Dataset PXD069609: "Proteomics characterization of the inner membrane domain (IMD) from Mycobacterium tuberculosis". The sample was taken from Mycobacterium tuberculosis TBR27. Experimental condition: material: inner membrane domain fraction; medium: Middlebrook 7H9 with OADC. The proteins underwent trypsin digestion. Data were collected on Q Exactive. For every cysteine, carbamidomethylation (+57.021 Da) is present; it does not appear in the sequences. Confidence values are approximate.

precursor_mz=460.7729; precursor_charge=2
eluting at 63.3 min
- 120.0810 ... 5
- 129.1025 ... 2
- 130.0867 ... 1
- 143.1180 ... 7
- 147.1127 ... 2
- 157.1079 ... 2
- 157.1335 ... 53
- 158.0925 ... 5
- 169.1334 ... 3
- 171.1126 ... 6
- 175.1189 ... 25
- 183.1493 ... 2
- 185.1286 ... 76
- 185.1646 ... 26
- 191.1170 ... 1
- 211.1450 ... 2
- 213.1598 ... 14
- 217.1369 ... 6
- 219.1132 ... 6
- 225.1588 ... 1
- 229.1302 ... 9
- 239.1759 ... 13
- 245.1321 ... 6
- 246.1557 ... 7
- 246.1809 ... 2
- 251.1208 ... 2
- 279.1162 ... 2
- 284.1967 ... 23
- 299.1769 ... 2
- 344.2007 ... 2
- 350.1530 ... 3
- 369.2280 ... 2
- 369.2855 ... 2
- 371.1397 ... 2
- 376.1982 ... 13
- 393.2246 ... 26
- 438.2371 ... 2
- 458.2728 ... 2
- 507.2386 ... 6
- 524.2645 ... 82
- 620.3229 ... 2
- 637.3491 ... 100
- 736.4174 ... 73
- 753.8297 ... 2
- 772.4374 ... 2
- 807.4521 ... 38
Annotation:
| m/z | ion |
|---|---|
| 175.1189 | y(1) |
| 246.1557 | y(2) |
| 393.2246 | y(3) |
| 524.2645 | y(4) |
| 637.3491 | y(5) |
| 736.4174 | y(6) |
| 807.4521 | y(7) |
| 185.1286 | b(2) |
| 284.1967 | b(3) |
| 157.1079 | y(1)-H2O |
| 158.0925 | y(1)-NH3 |
| 229.1302 | y(2)-NH3 |
| 376.1982 | y(3)-NH3 |
| 507.2386 | y(4)-NH3 |
| 620.3229 | y(5)-NH3 |
| 157.1335 | a(2) |
| 143.1180 | int(AV-CO) |
| 171.1126 | int(AV) |
| 185.1646 | int(VL-CO) |
| 191.1170 | int(FA-CO) |
| 213.1598 | int(VL) |
| 217.1369 | int(LM-CO) |
| 219.1132 | int(FA) |
| 245.1321 | int(LM) |
| 251.1208 | int(MF-CO) |
| 279.1162 | int(MF) |
| 344.2007 | int(VLM) |
| 350.1530 | int(MFA) |
| 120.0810 | imm. F |
Top hit: LAVLMFAR [0.99]
Elemental formula: C43H73N11O9S
Monoisotopic mass: 919.5313 Da
Neutral mass: 919.531 Da
Order not shown by the fragments: none